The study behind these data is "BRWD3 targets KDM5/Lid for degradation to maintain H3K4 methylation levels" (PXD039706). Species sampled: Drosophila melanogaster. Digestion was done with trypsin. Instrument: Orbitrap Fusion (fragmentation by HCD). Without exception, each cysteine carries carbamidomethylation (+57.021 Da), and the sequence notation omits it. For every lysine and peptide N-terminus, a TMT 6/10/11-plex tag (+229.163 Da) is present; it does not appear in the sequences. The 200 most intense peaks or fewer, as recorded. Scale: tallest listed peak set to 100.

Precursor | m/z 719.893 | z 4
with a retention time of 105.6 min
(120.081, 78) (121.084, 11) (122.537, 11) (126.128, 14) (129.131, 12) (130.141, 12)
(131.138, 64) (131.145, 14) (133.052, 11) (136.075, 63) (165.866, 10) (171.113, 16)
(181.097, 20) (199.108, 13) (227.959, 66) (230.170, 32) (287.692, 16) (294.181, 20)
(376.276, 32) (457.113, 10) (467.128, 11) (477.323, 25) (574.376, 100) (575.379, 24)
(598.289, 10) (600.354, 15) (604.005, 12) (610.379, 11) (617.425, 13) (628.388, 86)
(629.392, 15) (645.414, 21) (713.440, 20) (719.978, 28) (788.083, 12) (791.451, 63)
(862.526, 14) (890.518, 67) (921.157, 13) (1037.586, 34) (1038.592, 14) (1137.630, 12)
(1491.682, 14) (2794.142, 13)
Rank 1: GLLDYVFPTIVSEYYNQAPTK (0.90)
Modified residues: only the fixed ones | Formula: C130[13C]8H208N26[15N]2O38 | Calculated mass: 2875.5413 Da | Share of listed intensity explained: 74% | Measured neutral mass: 2875.543 Da | Specificity: one end was not made by the enzyme
Fragment assignments: imm. F at 120.081, imm. F 13C at 121.084, reporter at 126.128, reporter at 129.131, reporter at 130.141, reporter at 131.138, reporter at 131.145, imm. Y at 136.075, int PT-CO at 171.113, int PT-H2O at 181.097, int PT at 199.108, tag ion at 230.170, y3^2+ at 287.692, y1 at 376.276, y2 at 477.323, y3 at 574.376, y3 13C at 575.379, b4-H2O at 610.379, b4 at 628.388, b4 13C at 629.392, y4 at 645.414, b5 at 791.451, a6 at 862.526, b6 at 890.518, b7 at 1037.586, b7 13C at 1038.592